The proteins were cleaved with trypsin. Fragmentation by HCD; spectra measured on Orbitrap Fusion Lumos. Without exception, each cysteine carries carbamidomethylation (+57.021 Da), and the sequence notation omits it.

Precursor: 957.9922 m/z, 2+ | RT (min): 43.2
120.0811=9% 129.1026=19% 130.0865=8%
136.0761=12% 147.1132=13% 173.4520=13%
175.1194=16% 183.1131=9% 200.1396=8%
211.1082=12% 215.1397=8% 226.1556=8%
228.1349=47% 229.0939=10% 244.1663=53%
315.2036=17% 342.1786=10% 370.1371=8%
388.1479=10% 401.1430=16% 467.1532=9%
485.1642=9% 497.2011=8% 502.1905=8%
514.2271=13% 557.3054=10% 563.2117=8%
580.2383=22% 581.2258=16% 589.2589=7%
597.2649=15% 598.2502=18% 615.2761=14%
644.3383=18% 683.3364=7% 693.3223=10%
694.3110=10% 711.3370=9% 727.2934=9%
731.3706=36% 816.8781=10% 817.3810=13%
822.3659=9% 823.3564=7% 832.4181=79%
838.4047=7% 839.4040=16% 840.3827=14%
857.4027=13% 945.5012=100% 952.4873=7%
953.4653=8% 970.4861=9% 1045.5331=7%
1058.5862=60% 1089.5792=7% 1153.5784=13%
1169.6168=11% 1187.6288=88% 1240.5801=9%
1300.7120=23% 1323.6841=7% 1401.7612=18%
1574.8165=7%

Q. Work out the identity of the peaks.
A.
y1 147.1132
y2 244.1663
y3 315.2036
y5 557.3054
y6 644.3383
y7 731.3706
y8 832.4181
y9 945.5012
y10 1058.5862
y11 1187.6288
y12 1300.7120
y13 1401.7612
b2 228.1349
b3 342.1786
b5 514.2271
b6 615.2761
b8 857.4027
b9 970.4861
y1-H2O 129.1026
y1-NH3 130.0865
y2-H2O 226.1556
y11-H2O 1169.6168
b2-NH3 211.1082
b5-NH3 497.2011
b6-H2O 597.2649
b6-NH3 598.2502
b7-NH3 711.3370
b8-NH3 840.3827
b9-NH3 953.4653
a2 200.1396
int TI 215.1397
int NN 229.0939
int NGDT 388.1479
int NNGD 401.1430

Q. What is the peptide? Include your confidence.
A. INNGDTIEILTSSNQAPK
ID confidence: 99%

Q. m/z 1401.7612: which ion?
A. The peak at m/z 1401.7612 comes from y13, that is, the last 13 residues (TIEILTSSNQAPK), charge 1+.

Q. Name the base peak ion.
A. The ion y9 gives the peak at m/z 945.5012; it corresponds to the last 9 residues (LTSSNQAPK), charge 1+.